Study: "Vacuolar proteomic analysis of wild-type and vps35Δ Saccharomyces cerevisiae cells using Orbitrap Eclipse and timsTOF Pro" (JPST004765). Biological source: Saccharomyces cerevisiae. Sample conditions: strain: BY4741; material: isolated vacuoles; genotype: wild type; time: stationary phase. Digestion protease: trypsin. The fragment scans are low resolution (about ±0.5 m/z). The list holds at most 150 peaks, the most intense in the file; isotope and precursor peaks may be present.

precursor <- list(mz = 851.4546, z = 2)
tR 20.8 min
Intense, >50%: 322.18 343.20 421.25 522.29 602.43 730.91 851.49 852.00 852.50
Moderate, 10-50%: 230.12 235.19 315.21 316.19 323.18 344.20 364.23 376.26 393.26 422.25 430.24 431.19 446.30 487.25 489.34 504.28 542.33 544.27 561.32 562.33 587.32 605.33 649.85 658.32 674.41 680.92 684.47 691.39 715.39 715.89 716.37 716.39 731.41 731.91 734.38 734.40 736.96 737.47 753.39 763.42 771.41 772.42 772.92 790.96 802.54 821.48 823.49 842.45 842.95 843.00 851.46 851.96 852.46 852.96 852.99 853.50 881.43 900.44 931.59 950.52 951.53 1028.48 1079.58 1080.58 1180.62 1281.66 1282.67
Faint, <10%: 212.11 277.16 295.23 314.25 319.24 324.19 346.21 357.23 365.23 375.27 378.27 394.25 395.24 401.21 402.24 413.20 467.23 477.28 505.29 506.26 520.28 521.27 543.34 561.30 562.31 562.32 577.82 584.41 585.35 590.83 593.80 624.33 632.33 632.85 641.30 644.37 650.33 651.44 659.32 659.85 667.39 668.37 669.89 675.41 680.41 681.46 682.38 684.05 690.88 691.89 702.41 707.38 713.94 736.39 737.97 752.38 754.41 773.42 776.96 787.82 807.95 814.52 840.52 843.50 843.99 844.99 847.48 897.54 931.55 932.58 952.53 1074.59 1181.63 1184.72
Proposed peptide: NDISGGNIETVLLGTAK
Conf.: 99%
Competing matches: nothing close
PTMs: none | Formula: C72H124N20O27 | Calculated monoisotopic mass: 1700.8945 Da | Bond coverage: 12 of 16 | Protein's organism: Saccharomyces cerevisiae | Neutral mass: 1700.895 Da | Peptide ends: one end was not made by the enzyme | Residues whose order the peaks leave open: N1-D2, T10-V11, T15-K17
Assigned peaks:
212.11 → b2-H2O
230.12 → b2
315.21 → a3
319.24 → y3
343.20 → b3
376.26 → y4
413.20 → b4-NH3
430.24 → b4
431.19 → b4 isotope
487.25 → b5
489.34 → y5
544.27 → b6
584.41 → y6-H2O
602.43 → y6
641.30 → b7-NH3
658.32 → b7
659.32 → b7 isotope
684.47 → y7-NH3
736.96 → y15 2+
753.39 → b8-H2O
771.41 → b8
802.54 → y8
842.45 → precursor-H2O 2+
900.44 → b9
931.59 → y9
932.58 → y9 isotope